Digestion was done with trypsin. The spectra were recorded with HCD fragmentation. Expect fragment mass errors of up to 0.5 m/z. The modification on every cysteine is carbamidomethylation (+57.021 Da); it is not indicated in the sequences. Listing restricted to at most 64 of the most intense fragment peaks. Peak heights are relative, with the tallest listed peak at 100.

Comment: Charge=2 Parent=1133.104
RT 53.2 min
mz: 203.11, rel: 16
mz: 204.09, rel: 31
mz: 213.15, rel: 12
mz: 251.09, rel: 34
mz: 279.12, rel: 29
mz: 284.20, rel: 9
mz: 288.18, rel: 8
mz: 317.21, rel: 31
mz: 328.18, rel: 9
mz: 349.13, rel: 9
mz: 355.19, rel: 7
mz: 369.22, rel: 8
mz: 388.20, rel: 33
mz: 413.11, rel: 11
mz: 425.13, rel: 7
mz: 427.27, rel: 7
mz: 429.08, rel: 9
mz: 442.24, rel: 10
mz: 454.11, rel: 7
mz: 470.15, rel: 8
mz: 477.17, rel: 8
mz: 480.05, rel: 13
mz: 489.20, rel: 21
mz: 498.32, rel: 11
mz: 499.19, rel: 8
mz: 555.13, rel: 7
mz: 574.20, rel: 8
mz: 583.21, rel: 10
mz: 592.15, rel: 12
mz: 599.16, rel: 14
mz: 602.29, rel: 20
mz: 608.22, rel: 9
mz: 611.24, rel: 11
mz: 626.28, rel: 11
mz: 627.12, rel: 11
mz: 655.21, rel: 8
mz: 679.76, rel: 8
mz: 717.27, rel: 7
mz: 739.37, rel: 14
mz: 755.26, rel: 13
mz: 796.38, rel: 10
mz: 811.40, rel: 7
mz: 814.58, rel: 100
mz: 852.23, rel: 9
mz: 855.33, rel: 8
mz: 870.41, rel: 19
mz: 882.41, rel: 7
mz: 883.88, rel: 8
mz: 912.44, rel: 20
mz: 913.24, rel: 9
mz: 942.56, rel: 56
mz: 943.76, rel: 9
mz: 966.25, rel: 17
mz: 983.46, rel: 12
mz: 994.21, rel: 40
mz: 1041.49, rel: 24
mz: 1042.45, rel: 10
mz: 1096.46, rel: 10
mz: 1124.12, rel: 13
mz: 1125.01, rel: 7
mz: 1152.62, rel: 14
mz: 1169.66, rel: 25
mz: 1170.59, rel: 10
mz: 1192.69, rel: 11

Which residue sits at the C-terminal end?
That is lysine (K).

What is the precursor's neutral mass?
With 1.00728 as the proton mass, (m/z − 1.00728) × 2 = 2264.193 Da.

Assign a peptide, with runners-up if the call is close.
FMYGGAQDLLQVKPDLTALGK (firm)

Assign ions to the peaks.
814.58 = y8, 942.56 = y9, 994.21 = y19^2, 251.09 = a2, 388.20 = y4, 204.09 = y2, 317.21 = y3, 279.12 = b2, 1169.66 = y11, 1041.49 = y10, 489.20 = y5, 602.29 = y6, 912.44 = y18^2, 870.41 = b8, 599.16 = a6, 1152.62 = y11-NH3, 1124.12 = precursor-H2O^2, 755.26 = b7, 983.46 = b9, 627.12 = b6, 1170.59 = y11 iso1, 1096.46 = b10, 1042.45 = y10 iso1, 442.24 = b3, 943.76 = y9 iso1, 852.23 = b8-H2O, 499.19 = b4, 855.33 = y16^2, 717.27 = y7, 425.13 = b3-NH3

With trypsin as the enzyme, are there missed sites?
No.

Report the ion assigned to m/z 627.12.
The ion b6 gives the peak at m/z 627.12; it corresponds to the first 6 residues (FMYGGA), charge 1+.

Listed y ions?
y2, y3, y4, y5, y6, y7, y8, y9, y10, y11, y16, y18 and y19.